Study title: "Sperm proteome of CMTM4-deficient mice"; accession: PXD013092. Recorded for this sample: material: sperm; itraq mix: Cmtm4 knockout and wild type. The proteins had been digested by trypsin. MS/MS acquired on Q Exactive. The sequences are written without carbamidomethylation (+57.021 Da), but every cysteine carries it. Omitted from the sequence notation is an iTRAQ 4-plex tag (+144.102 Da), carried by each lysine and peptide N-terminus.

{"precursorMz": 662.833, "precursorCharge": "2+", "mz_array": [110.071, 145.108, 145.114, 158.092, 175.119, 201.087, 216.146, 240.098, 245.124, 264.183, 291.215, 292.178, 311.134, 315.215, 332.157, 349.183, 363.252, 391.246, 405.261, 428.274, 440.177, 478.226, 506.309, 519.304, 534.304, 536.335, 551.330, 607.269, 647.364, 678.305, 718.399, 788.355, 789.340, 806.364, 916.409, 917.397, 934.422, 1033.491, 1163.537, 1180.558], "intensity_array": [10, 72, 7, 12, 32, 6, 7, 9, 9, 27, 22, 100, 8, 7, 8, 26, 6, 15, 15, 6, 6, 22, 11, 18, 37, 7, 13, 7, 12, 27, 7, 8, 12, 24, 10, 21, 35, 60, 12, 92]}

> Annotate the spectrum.
cleaved tag (145.11); y1-17 (158.09); y1 (175.12); int AE (201.09); y2-17 (245.12); a1 (264.18); b1 (292.18); y3-17 (332.16); y3 (349.18); a2 (363.25); b2 (391.25); y4 (478.23); b3 (519.30); y5 (607.27); b4 (647.36); y6 (678.31); b5 (718.40); y7-18 (788.36); y7-17 (789.34); y7 (806.36); y8-18 (916.41); y8-17 (917.40); y8 (934.42); y9 (1033.49)

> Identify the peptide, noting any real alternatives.
FVQQAEESSR
How sure: secure, 99%

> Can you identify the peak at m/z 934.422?
The ion observed at m/z 934.422 is y8. It represents the last 8 residues (QQAEESSR), charge 1+.

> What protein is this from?
Peroxisomal membrane protein PEX13 (Pex13, Q9D0K1), residues 120 to 129.

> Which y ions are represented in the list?
y1, y3, y4, y5, y6, y7, y8 and y9.